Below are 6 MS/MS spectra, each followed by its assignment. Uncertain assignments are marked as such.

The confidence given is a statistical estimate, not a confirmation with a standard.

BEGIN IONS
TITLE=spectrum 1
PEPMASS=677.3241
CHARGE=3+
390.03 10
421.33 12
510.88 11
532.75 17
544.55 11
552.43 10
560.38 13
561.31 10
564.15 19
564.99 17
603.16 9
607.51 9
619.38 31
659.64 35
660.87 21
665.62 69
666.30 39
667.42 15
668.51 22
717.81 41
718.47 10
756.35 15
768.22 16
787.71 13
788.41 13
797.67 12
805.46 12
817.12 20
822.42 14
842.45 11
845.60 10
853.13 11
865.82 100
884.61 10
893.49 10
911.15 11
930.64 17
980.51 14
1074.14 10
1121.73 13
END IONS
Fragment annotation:
552.43  y4
717.81  y13^2+
817.12  y15^2+ +PT
865.82  y16^2+ +P
768.22  y14^2+ or y15-98^2+
Candidate: QTAPPTPAKEPDSGTVT[Phospho]PR
Reliability: likely, 70%
Alternatives: QTAPPTPAKEPDSGT[Phospho]VTPR (long shot, 15%)
The peaks do not settle the modification site.

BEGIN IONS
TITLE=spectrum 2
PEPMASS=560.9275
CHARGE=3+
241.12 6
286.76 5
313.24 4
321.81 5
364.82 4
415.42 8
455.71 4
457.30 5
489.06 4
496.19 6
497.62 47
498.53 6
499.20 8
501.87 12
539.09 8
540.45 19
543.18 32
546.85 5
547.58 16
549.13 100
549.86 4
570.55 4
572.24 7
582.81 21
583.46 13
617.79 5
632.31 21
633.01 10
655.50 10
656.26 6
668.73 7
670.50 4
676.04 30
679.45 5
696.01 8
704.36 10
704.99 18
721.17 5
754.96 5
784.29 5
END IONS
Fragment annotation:
572.24  y6
415.42  y8^2+ +TR
547.58  y10^2+ +S[Phospho]P
582.81  y11^2+ +A
632.31  y12^2+ +V
676.04  y13^2+ +S
704.36  y14^2+ +G
457.30  y5-18
655.50  y14-98^2+
499.20  b6-18
Candidate: DGTGSVAS[Phospho]PTRPTAAGR
Reliability: likely, 80%
Alternatives: DGTGSVASPT[Phospho]RPTAAGR (long shot, 15%)
The peaks do not settle the modification site.

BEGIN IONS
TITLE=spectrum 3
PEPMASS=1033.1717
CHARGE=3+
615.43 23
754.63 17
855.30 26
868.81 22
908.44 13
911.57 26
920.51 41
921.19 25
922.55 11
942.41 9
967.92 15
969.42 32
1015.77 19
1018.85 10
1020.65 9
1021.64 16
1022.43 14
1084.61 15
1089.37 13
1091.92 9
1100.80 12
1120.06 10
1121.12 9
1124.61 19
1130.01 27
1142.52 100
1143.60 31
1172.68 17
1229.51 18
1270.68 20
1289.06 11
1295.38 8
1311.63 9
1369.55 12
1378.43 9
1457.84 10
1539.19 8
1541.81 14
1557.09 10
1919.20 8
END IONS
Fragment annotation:
754.63  y8
1229.51  y13
615.43  y13^2+
1457.84  y15 +DL
1557.09  y16 +V
920.51  y29^3+
908.44  b9
1541.81  b16
1100.80  b22^2+
1172.68  b24^2+ +GS
1270.68  b26^2+ +PV
1378.43  b29^2+ +GGT
1120.06  b23-18^2+
969.42  b20-18^2+ or y21-18^2+
1124.61  y12-18 or b11-18
1142.52  y12 or b11
Candidate: ATS[Phospho]GLAQAQHPASGLAVDLSPFGSPVGGTPAR
Reliability: toss-up, 40%
Alternatives: ATSGLAQAQHPAS[Phospho]GLAVDLSPFGSPVGGTPAR (long shot, 25%); AT[Phospho]SGLAQAQHPASGLAVDLSPFGSPVGGTPAR (long shot, 20%)
The peaks do not settle the modification site.

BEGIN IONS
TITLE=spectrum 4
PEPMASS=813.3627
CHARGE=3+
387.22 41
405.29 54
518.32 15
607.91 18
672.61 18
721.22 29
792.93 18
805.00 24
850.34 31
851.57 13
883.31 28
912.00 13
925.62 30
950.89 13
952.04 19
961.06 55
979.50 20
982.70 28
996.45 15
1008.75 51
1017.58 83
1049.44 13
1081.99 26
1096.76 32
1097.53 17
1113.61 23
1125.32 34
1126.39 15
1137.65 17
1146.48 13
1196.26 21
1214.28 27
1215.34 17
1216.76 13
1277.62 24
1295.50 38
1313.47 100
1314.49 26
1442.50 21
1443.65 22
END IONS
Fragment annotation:
405.29  y3 +EEK
518.32  y4 +L
883.31  y7 +M[Oxidation]M[Oxidation]A
996.45  y8 +I
1125.32  y9 +E
721.22  y12^2+ +DTV
982.70  y17^2+
1096.76  y19^2+ +DL
1113.61  b10
1214.28  b11 +T
607.91  b11^2+
1313.47  b12 +V
1442.50  b13 +E
925.62  b16^2+ +IM[Oxidation]M[Oxidation]
961.06  b17^2+ +A
1017.58  b18^2+ +L
1081.99  b19^2+ +E
979.50  y8-17
1295.50  b12-18
672.61  b13-98^2+
912.00  b17-98^2+
952.04  b17-18^2+
1008.75  b18-18^2+
1146.48  b20^2+ or y20^2+
1126.39  y9 iso1
1215.34  b11 iso1
1314.49  b12 iso1
1443.65  b13 iso1
Candidate: FVDLGADS[Phospho]LDTVEIM[Oxidation]M[Oxidation]ALEEK
Reliability: near certain, 98%
Alternatives: none close
Bond coverage: 12 of 20 | Residues the ladder does not order: F1-V2, D3-L4, G5-L9, E20-K21

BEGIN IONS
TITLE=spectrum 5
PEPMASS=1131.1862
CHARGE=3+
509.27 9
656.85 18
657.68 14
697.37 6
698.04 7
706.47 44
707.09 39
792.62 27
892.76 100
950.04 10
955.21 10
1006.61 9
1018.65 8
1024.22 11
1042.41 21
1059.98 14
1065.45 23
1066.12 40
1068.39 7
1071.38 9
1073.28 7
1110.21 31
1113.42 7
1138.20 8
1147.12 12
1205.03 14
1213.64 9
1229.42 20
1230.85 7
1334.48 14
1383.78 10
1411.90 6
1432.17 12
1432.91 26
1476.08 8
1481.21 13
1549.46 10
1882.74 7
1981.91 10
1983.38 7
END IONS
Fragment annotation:
509.27  y10^2+
1411.90  y14
706.47  y14^2+
792.62  y16^2+ +GD
892.76  y18^2+ +AE
950.04  y19^2+ +D
1432.91  y28^2+
1481.21  y29^2+ +P
1066.12  y31^3+ +M[Oxidation]S
1229.42  b12
697.37  y14-18^2+
1073.28  y21-18^2+
1147.12  y23-98^2+
1205.03  y24-98^2+
1334.48  y27-98^2+
1432.17  y29-98^2+
1476.08  y30-98^2+
1549.46  y31-98^2+
1059.98  y31-18^3+
1113.42  b11-17
1882.74  b19-98
1981.91  b20-98
656.85  y13^2+ or y20-98^3+
Candidate: VPM[Oxidation]SPVGSDDEVPS[Phospho]DAEGDVPVVGIRPSGGAFR
Reliability: toss-up, 60%
Alternatives: VPM[Oxidation]SPVGS[Phospho]DDEVPSDAEGDVPVVGIRPSGGAFR (long shot, 30%)
The peaks do not settle the modification site.

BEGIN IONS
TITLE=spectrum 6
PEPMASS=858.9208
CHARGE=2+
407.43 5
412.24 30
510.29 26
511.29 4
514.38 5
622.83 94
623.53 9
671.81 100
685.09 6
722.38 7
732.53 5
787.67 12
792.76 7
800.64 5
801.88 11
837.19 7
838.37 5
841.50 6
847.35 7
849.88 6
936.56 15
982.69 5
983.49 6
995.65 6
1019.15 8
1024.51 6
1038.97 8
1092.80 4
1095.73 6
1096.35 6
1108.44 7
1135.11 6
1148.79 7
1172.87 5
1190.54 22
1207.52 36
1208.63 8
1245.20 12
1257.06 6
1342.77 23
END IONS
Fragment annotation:
510.29  y4
722.38  y6 +LV
936.56  y8 +VD
623.53  y11^2+ +PPD
1342.77  y12 +P
671.81  y12^2+
995.65  b9
1108.44  b10 +L
1207.52  b11 +V
412.24  y4-98
622.83  y12-98^2+
1190.54  b11-17
849.88  p-18^2+
1208.63  b11 iso1
Candidate: FNLPPPDVDLVPAS[Phospho]R
Reliability: near certain, 99%
Alternatives: none close
Bond coverage: 6 of 14 | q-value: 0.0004 | Residues the ladder does not order: F1-L3, P5-D7, V8-D9, P12-R15

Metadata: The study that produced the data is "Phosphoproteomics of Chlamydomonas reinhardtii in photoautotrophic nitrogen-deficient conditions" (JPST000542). Phosphopeptide-enriched digests of Chlamydomonas cells analysed by LC-MS/MS on an LTQ Orbitrap. Enzyme: trypsin. The measurements were made on LTQ Orbitrap. The fragment scans are low resolution (about ±0.5 m/z).